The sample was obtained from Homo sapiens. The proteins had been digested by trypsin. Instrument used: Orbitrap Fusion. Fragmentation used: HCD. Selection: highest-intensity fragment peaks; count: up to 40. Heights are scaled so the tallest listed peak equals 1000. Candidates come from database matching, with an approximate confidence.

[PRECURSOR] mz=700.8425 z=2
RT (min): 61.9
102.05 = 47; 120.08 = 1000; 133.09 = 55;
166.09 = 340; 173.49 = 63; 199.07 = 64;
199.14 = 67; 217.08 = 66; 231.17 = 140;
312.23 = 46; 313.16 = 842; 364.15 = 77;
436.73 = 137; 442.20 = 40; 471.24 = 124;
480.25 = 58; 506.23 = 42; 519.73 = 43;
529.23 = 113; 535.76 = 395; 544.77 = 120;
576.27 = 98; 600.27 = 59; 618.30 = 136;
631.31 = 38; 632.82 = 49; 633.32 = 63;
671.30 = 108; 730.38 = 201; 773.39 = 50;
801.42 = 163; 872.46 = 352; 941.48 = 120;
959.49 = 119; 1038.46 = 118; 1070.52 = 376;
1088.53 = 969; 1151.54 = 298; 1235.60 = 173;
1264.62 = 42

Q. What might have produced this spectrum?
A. {"VVIGM[Oxidation]DVAASEFF": 0.99}

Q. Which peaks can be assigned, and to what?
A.
mz,ion
120.08,immonium F
1088.53,b11
313.16,y2
1070.52,b11-H2O
872.46,b9
166.09,y1
730.38,b7
1235.60,b12
801.42,b8
941.48,b10-H2O
959.49,b10
529.23,y4
671.30,y6
364.15,int SEF
199.14,b2
217.08,int SE
199.07,int SE-H2O
600.27,y5
102.05,immonium E
312.23,b3
442.20,y3
631.31,b6

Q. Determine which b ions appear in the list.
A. b2, b3, b6, b7, b8, b9, b10, b11 and b12.